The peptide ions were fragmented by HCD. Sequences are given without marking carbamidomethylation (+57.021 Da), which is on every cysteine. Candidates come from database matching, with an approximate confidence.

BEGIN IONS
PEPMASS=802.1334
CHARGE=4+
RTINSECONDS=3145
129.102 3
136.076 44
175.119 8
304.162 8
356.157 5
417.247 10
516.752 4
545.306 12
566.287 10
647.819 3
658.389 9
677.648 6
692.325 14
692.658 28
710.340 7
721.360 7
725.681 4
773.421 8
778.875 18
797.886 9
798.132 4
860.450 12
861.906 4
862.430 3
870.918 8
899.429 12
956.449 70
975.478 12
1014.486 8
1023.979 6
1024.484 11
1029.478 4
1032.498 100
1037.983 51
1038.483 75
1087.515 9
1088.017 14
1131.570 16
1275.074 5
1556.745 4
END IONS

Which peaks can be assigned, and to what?
175.119 -> y1 +R | 304.162 -> y2 +E | 417.247 -> y3 +L | 545.306 -> y4 +Q | 658.389 -> y5 +L | 773.421 -> y6 +D | 860.450 -> y7 +S | 975.478 -> y8 +D | 1032.498 -> y9 +G | 516.752 -> y9²⁺ | 1131.570 -> y10 +V | 566.287 -> y10²⁺ | 647.819 -> y11²⁺ +Y | 721.360 -> b12²⁺ | 1556.745 -> b13 +D | 778.875 -> b13²⁺ | 870.918 -> b15²⁺ +PS | 899.429 -> b16²⁺ +G | 956.449 -> b17²⁺ +N | 1037.983 -> b18²⁺ +Y | 692.325 -> b18³⁺ | 1087.515 -> b19²⁺ +V | 1014.486 -> y9-H2O | 861.906 -> b15-H2O²⁺ | 1029.478 -> b18-NH3²⁺ | 356.157 -> int PSGN | 136.076 -> immonium Y | 692.658 -> b18³⁺ 13C | 1038.483 -> b18²⁺ 13C | 1088.017 -> b19²⁺ 13C

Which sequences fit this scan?
KFWEVISDEHGIDPSGNYVGDSDLQLER
How sure: 0.99

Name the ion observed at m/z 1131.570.
The ion at m/z 1131.570 is y10, corresponding to the last 10 residues (VGDSDLQLER), charge 1+.

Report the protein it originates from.
Tubulin beta-3 chain (TUBB3, Q13509), residues 19 to 46.